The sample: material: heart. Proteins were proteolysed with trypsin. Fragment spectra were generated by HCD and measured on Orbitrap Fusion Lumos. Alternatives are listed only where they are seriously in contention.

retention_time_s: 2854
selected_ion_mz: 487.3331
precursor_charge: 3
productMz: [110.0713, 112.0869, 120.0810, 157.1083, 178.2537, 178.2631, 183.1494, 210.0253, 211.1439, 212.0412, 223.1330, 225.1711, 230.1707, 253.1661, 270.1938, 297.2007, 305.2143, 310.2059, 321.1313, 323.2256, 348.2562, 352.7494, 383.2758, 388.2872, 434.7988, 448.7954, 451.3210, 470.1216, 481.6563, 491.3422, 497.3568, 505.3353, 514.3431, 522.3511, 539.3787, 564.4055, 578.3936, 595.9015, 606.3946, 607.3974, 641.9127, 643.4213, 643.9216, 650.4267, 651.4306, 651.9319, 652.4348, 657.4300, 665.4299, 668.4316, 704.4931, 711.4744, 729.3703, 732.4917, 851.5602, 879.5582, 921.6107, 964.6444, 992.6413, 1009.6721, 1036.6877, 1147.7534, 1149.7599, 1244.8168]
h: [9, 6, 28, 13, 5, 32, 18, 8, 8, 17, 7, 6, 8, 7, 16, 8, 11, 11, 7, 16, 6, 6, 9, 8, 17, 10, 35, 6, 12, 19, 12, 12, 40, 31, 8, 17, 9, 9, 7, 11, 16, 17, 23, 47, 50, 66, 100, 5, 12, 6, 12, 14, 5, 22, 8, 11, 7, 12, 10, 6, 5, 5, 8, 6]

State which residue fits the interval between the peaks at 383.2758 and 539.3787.
The distance between the peaks is 156.1029, which fits the residue mass of arginine (R), 156.1011.

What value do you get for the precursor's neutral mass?
With 1.00728 as the proton mass, (m/z − 1.00728) × 3 = 1458.977 Da.

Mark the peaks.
{"imm R-NH3": 112.0869, "imm F": 120.0810, "b2-NH3": 253.1661, "b2": 270.1938, "cleaved tag": 305.2143, "b5-NH3++": 310.2059, "b3": 383.2758, "b7++": 448.7954, "y1": 451.3210, "precursor-NH3+++": 481.6563, "b8++": 505.3353, "b4-NH3": 522.3511, "b4": 539.3787, "y2": 564.4055, "y7++": 595.9015, "y3": 711.4744, "b6-NH3": 732.4917, "b7-NH3": 879.5582, "y5": 921.6107, "b8-NH3": 992.6413, "b8": 1009.6721}

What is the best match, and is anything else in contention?
RIIRPIFLK(+304.21) (99%)

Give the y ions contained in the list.
y1, y2, y3, y5 and y7.

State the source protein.
Receptor expression-enhancing protein (Reep5, G3X8R0), residues 139 to 147.

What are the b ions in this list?
b2, b3, b4, b7 and b8.

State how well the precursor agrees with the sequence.
+3.5 ppm, based on a calculated m/z of 487.3314.